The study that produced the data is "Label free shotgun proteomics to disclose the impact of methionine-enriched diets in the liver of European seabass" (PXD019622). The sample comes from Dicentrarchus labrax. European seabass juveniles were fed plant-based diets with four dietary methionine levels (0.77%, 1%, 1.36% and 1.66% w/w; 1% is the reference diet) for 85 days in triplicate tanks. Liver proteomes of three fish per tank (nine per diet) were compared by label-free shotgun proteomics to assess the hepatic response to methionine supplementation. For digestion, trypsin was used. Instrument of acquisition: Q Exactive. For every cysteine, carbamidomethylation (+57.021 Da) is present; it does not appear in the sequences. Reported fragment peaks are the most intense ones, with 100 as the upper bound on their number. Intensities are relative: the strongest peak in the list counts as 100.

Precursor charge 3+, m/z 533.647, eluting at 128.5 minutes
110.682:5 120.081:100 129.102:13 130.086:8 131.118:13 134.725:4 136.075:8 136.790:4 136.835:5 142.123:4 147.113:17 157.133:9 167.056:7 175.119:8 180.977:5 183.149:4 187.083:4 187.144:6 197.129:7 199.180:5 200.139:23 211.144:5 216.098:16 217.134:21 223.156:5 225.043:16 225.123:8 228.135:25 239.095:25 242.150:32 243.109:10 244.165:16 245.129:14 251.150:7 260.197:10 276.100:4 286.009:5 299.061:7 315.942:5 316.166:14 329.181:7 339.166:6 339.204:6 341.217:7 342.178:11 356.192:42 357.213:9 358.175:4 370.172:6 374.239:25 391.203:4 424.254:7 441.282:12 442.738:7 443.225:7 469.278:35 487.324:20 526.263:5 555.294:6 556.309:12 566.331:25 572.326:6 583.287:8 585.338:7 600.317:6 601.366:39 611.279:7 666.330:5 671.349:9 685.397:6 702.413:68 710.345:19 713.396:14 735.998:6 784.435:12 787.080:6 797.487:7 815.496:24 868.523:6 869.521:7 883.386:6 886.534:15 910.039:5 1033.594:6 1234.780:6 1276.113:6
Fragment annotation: {"120.081": "Imm-F", "129.102": "y_1-H2O", "130.086": "y_1-NH3", "147.113": "y_1", "183.149": "internal LP-CO", "200.139": "internal NL-CO", "211.144": "internal LP", "216.098": "internal TN", "217.134": "internal PF-CO", "225.123": "b_2-NH3", "228.135": "internal NL", "242.150": "b_2", "243.109": "internal QN", "244.165": "y_4^2", "245.129": "internal PF", "260.197": "y_2", "316.166": "internal PFA", "329.181": "internal LTN", "339.166": "b_3-NH3", "341.217": "internal LNL", "342.178": "internal NLN", "356.192": "b_3", "357.213": "y_3-NH3", "374.239": "y_3", "441.282": "a_4", "443.225": "internal TNLN", "469.278": "b_4", "487.324": "y_4", "566.331": "b_5", "601.366": "y_5", "702.413": "y_6", "713.396": "b_6", "784.435": "b_7", "797.487": "y_7-H2O", "815.496": "y_7", "868.523": "y_8-H2O", "886.534": "y_8", "1033.594": "y_9"}
Interpretation: LQNLPFALTNLNLK - 0.99
Modified residues: none
Elemental formula: C74H123N19O20
Theoretical neutral mass: 1597.9192 Da
Bonds covered: 12 of 13
Observed mass: 1597.919 Da
Residues the ladder does not order: L1-Q2